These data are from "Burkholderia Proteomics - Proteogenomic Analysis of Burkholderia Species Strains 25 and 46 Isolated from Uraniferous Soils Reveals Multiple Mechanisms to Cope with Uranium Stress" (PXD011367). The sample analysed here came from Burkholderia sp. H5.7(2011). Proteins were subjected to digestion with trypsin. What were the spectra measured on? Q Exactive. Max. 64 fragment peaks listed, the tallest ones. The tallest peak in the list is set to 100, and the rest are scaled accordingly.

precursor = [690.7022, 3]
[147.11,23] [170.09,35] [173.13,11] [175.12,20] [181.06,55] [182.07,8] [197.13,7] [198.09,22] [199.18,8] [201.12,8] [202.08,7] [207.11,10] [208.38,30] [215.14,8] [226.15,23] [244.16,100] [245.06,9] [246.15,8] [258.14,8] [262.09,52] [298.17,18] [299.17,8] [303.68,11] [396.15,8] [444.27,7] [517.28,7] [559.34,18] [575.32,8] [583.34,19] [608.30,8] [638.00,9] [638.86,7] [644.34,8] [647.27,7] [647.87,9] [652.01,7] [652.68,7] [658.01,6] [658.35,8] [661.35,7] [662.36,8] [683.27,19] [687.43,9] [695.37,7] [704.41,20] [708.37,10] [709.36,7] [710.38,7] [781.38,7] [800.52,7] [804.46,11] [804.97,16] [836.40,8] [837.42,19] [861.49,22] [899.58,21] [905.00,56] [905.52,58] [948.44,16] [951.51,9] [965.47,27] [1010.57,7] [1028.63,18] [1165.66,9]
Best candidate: NM[Oxidation]SNSLIEHEVIKTTLPK (prob. 99%)
PTMs: oxidation on M2 | Molecular formula: C89H152N24O30S | Theoretical neutral mass: 2069.0827 Da | Mass error: +1.0 ppm | Matched intensity: 47% | Backbone bonds with an ion: 14 of 17 | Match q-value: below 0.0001 | Observed mass: 2069.085 Da | Stretches of unproven order: S5-L6, T14-L16
Matched peaks: y2 (244.16), y16++ (905.00), b2 (262.09), y2-H2O (226.15), y1 (147.11), y15++ (861.49), b2-CH4SO (198.09), y8 (899.58), y12++ (704.41), y10++ (583.34), y5 (559.34), y9 (1028.63), y14++ 13C (804.97), y14++ (804.46), b2-NH3 (245.06), y11++ (647.87), y6 (687.43), EHE internal (396.15), y17+++ (652.68), y7 (800.52), IKTT internal (444.27), y11-H2O++ (638.86)